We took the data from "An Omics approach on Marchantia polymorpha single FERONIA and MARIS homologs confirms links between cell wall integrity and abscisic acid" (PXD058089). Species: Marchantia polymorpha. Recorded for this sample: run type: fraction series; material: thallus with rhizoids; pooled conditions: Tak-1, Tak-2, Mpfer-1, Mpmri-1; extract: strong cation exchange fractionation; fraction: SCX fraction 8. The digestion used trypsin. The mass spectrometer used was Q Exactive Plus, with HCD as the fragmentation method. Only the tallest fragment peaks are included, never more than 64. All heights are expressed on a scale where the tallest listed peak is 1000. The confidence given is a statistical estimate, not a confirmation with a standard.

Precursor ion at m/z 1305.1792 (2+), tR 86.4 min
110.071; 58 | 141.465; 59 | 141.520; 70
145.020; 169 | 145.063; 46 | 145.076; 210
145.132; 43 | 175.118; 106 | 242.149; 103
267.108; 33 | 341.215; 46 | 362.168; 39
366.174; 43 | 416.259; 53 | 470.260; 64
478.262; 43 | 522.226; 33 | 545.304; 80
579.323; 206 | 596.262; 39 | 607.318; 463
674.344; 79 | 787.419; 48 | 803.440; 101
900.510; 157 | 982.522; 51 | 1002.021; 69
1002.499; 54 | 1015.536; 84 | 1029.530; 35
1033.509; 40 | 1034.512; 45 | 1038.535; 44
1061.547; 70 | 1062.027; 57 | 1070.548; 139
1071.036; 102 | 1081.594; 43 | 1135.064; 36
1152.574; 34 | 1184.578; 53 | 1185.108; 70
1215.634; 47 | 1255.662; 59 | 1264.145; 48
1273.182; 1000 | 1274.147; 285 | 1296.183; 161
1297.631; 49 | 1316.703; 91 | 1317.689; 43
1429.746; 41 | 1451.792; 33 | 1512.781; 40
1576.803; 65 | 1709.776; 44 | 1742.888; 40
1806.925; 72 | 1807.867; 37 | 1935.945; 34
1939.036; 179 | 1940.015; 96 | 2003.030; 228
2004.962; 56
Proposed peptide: IQVEHPVTEM(ox)ITSIDLIEEQIR
Assignment confidence: 99%
Monoisotopic mass: 2608.3418 Da | Matched intensity: 64% | Bonds covered: 14 of 21 | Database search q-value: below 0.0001 | From protein: Biotin carboxylase (AXG93_669s1170, A0A176W9Z8) | Location: 391-412 | Species: Marchantia polymorpha | Neutral mass: 2608.344 Da | Order taken from the database: I1-Q2, P6-V7, T8-E9, M10-I11, T12-I14, Q20-I21
Peak annotations:
- 110.07: immonium H
- 175.12: y_1
- 242.15: b_2
- 267.11: internal EH
- 341.22: b_3
- 366.17: internal VEH
- 416.26: y_3
- 470.26: b_4
- 545.30: y_4
- 579.32: a_5
- 607.32: b_5
- 674.34: y_5
- 787.42: y_6
- 803.44: b_7
- 900.51: y_7
- 1002.02: y_17 2+
- 1015.54: y_8
- 1061.55: y_18-H2O 2+
- 1062.03: y_18-NH3 2+
- 1070.55: y_18 2+
- 1135.06: y_19 2+
- 1152.57: b_20-H2O 2+
- 1273.18: p-CH4SO 2+
- 1296.18: p-H2O 2+
- 1316.70: y_11
- 1576.80: y_13
- 1806.93: y_15
- 1939.04: y_17-CH4SO
- 2003.03: y_17